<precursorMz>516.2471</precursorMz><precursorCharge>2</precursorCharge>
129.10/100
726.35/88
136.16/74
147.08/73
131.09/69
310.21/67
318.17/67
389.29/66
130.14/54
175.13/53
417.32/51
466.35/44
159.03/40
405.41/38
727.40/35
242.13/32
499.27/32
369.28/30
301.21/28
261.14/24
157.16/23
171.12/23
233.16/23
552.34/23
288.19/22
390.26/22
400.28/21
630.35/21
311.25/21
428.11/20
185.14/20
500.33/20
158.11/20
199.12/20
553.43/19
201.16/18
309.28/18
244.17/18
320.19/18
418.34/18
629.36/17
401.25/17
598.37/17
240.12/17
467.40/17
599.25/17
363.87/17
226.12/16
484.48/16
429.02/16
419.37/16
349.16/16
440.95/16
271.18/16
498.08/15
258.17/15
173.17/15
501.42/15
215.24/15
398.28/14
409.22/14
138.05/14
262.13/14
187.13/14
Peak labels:
m/z 129.10: y1-H2O
m/z 726.35: y6
m/z 136.16: imm. Y
m/z 147.08: y1
m/z 131.09: a2
m/z 310.21: y2
m/z 466.35: y4
m/z 159.03: b2
m/z 727.40: y6 iso1
m/z 629.36: y5
m/z 467.40: y4 iso1
m/z 363.87: y6++
m/z 409.22: y3
Rank 1: SAM[+15.9949]PYGVYK - 0.99
Chemical formula: C47H70N10O14S | Calculated monoisotopic mass: 1030.4794 Da | Precursor mass error: +0.3 ppm | Explained intensity: 35% | Taxon: Mus musculus | Residues whose order the peaks leave open: S1-A2

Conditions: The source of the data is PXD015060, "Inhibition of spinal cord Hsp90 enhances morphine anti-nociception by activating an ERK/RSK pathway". The sample analysed here came from Mus musculus. Sample conditions: material: spinal cord lysate; extract: SDS-PAGE gel slice, in-gel trypsin digest. The data come from Orbitrap Fusion Lumos. Fragments were measured at unit resolution, so match them within 0.5 m/z.